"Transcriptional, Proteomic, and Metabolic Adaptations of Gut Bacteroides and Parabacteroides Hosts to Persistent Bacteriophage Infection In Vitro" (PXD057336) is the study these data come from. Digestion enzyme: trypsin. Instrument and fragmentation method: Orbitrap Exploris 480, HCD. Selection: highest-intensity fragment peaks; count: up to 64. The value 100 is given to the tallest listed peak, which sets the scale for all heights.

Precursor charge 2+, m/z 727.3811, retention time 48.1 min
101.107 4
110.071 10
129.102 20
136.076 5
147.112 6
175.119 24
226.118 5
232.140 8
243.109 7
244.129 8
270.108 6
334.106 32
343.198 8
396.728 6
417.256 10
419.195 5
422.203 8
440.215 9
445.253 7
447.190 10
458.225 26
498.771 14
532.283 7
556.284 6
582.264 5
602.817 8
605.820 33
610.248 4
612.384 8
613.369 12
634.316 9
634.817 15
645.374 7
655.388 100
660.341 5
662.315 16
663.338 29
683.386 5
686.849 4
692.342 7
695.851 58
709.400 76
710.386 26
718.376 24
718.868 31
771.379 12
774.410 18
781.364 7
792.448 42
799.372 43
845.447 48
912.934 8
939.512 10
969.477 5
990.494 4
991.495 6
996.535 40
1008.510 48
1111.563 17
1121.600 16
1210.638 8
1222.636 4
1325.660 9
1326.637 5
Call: KDVDGFHPINVGR (high)
PTMs: none | Chemical formula: C64H100N20O19 | Share of listed intensity explained: 53% | Order not fixed by the main ion series: P8-I9, N10-V11
Annotation: 101.107 is a1, 110.071 is immonium H, 175.119 is y1, 226.118 is b2-H2O, 232.140 is y2, 244.129 is b2, 343.198 is b3, 396.728 is y7^2, 419.195 is internal VDGF, 440.215 is b4-H2O, 445.253 is y4, 458.225 is b4, 498.771 is y9^2, 556.284 is y10^2, 605.820 is y11^2, 634.316 is a6, 655.388 is y6, 662.315 is b6, 663.338 is y12^2, 718.376 is prec-H2O^2, 718.868 is prec-NH3^2, 771.379 is a7, 781.364 is b7-H2O, 792.448 is y7, 799.372 is b7, 939.512 is y8, 991.495 is b9-H2O, 996.535 is y9, 1111.563 is y10, 1210.638 is y11, 1325.660 is y12
Another precursor seems to contribute: ADM(+15.99)LYAEIDRNK [z=2] - 147.112 is y1, 334.106 is b3, 417.256 is y3, 447.190 is b4, 532.283 is y4, 774.410 is y6, 845.447 is y7, 1008.510 is y8, 1121.600 is y9